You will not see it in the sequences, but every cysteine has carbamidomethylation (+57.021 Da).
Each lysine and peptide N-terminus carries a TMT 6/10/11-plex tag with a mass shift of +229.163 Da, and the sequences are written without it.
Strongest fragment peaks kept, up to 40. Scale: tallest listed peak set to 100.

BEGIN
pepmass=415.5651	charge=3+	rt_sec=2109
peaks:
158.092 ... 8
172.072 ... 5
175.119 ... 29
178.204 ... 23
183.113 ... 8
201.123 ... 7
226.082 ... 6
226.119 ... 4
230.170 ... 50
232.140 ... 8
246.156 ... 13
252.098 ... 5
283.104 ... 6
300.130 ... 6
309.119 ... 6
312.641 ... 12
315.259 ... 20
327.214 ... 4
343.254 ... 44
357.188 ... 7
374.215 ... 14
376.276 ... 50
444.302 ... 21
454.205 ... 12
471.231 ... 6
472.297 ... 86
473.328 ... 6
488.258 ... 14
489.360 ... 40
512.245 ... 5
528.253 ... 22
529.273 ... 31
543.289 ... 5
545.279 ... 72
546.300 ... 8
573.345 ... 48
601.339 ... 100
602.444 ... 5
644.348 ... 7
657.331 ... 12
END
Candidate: LEEVGNQAR
Est. probability: 99%
PTMs: only the fixed ones
Molecular formula: C49[13C]4H90N15[15N]O18
Error: +0.9 ppm
Bonds covered: 8 of 8
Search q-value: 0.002
Protein's organism: Mus musculus
Observed mass: 1243.673 Da
Fragment matches: y1-NH3 (158.092) | int. GN (172.072) | y1 (175.119) | cleaved tag (230.170) | y2 (246.156) | int. GNQ (300.130) | a1 (315.259) | b1 (343.254) | y3-NH3 (357.188) | y3 (374.215) | a2 (444.302) | y4-NH3 (471.231) | b2 (472.297) | y4 (488.258) | y5-NH3 (528.253) | y5 (545.279) | a3 (573.345) | b3 (601.339) | y6 (644.348)

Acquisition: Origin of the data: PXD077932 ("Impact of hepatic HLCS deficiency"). The sample under study is from Mus musculus. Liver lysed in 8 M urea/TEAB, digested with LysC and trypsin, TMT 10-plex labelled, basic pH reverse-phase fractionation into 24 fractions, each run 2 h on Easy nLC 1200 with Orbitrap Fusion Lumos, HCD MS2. The sample: run type: fraction series; material: liver; genotype: Hlcs floxed; time: 24 h fasted; tmt mix: eGFP-injected control and iCre-injected Hlcs liver knockout; fraction: 21. Digestion of the proteins employed trypsin. Measured on Orbitrap Fusion Lumos (HCD).